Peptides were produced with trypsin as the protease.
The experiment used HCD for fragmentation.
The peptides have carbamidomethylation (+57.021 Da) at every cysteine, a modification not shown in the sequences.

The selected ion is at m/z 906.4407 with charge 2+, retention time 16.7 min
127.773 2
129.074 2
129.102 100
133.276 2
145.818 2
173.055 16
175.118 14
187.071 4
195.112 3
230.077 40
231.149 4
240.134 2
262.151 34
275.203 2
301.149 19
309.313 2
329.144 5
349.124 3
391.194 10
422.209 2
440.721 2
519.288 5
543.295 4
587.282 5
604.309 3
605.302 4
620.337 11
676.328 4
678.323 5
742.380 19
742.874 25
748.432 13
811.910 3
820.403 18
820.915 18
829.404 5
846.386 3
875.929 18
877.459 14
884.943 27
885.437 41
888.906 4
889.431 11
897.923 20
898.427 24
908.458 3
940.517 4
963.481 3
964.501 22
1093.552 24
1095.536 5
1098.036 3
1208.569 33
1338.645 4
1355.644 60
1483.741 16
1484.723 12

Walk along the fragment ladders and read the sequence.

The precursor ion (m/z 906.4407, charge 2+) has a neutral mass of 1810.867 Da.

Take water plus a proton (19.018) as the start and read the y series from the C-terminus:
y1 175.118: +156.100 = R
y2 262.151: +87.033 = S
y3 391.194: +129.043 = E
y4 519.288: +128.094 = K
y5 620.337: +101.049 = T
y6 748.432: +128.095 = K
y7 877.459: +129.027 = E
y8 964.501: +87.042 = S
y9 1093.552: +129.051 = E
y10 1208.569: +115.017 = D
y11 1355.644: +147.075 = F
y12 1483.741: +128.097 = K
Interval from the last y ion to the full peptide (MH+): 328.13 = an unresolved gap

b ions in order from the N-terminus, measured from a proton (1.007):
b ion 173.055: +172.048 = a gap, perhaps D + G
b ion 230.077: +57.022 = G
b ion 329.144: +99.067 = V
b ion 604.309: +275.165 = a gap, perhaps F + K

Sequence with mass gaps: <172.048>GVKFDESEKTKESR.

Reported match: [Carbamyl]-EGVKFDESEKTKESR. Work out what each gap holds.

[Carbamyl]-E accounts for the 172.048 gap (calc. 172.048).
Total: 1810.870 Da calculated, 1810.867 Da from the precursor.

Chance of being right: 99%
Matched peaks: 175.118 = y1, 262.151 = y2, 391.194 = y3, 519.288 = y4, 620.337 = y5, 748.432 = y6, 877.459 = y7, 964.501 = y8, 1093.552 = y9, 1208.569 = y10, 1355.644 = y11, 678.323 = y11^2, 1483.741 = y12, 742.380 = y12^2, 820.403 = y14^2, 173.055 = b1, 230.077 = b2, 329.144 = b3, 604.309 = b5, 811.910 = y14-NH3^2, 587.282 = b5-NH3, 301.149 = a3, 897.923 = prec-NH3^2, 898.427 = prec-NH3^2 isotope